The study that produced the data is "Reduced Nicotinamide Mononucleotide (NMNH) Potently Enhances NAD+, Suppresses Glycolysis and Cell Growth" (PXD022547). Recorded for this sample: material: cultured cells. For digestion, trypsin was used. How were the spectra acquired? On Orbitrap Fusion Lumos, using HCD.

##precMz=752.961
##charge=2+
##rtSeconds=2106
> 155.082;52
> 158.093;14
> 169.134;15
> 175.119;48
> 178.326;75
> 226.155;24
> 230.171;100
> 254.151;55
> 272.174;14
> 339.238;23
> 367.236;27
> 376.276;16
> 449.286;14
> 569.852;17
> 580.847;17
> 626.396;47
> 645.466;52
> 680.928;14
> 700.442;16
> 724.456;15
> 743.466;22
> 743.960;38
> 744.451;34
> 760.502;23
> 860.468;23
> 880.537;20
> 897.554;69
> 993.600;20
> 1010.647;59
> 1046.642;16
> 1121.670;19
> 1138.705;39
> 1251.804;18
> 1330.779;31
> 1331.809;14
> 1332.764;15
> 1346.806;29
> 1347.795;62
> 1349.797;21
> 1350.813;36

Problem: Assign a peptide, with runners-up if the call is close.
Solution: GPVLQLHDLK(+229.16)R - 99%

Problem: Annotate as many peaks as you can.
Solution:
175.119  y1
645.466  y3
760.502  y4
897.554  y5
449.286  y5++
1010.647  y6
1138.705  y7
569.852  y7++
1251.804  y8
626.396  y8++
724.456  y10++
155.082  b2
254.151  b3
367.236  b4
860.468  b8
158.093  y1-NH3
743.466  y4-NH3
880.537  y5-NH3
993.600  y6-NH3
1121.670  y7-NH3
226.155  a3
743.960  prec-H2O++
744.451  prec-NH3++
230.171  cleaved tag

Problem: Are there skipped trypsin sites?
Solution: The count is 1, after K10.

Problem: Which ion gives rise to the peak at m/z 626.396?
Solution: The peak at m/z 626.396 comes from y8++, that is, the last 8 residues (LQLHDLKR), charge 2+.

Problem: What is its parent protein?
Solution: Cell surface glycoprotein MUC18 (MCAM, P43121), residues 389 to 399.